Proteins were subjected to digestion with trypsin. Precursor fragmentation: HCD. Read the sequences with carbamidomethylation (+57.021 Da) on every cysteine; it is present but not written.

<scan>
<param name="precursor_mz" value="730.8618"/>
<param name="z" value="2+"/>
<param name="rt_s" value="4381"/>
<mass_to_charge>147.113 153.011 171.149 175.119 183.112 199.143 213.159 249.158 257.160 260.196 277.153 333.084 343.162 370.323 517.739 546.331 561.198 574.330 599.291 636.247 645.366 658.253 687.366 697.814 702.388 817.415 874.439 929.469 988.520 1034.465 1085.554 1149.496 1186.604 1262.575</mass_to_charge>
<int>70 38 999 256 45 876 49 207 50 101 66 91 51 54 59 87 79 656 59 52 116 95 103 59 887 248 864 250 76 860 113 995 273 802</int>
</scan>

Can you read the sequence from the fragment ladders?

The precursor appears at m/z 730.8618 with charge 2+; its neutral mass is 1459.709 Da.

Stepping through the y ions from the C-terminus, beginning from water plus a proton (19.018):
y1 175.119: +156.101 = R
y 574.330: +399.211 = a stretch of undetermined residues
y 645.366: +71.036 = A
y 702.388: +57.022 = G
y 817.415: +115.027 = a gap consistent with D
y 874.439: +57.024 = G
y 1034.465: +160.026 = C(+57.02)
y 1149.496: +115.031 = D
y 1262.575: +113.079 = L/I
From the last y ion to the intact peptide (MH+): 198.14 = a gap consistent with V + V

So far the sequence reads <gap 198.14>LDCG<gap 115.027>GA<gap 399.211>R, with masses in place of the unread parts. I and L are not distinguished.

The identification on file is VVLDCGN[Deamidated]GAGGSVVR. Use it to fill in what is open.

198.14 Da is VV, whose residues add up to 198.137.
115.027 Da is N[Deamidated], whose residues add up to 115.027.
399.211 Da is GGSVV, whose residues add up to 399.212.
The whole peptide comes to 1459.709 Da, against 1459.709 measured.

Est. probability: 0.99
Fragment annotation:
mz,ion
171.149,a2
175.119,y1
199.143,b2
213.159,int. VL
257.160,y2-NH3
333.084,int. DCG
517.739,y11++
574.330,y6
645.366,y7
702.388,y8
817.415,y9
874.439,y10
1034.465,y11
1149.496,y12
1262.575,y13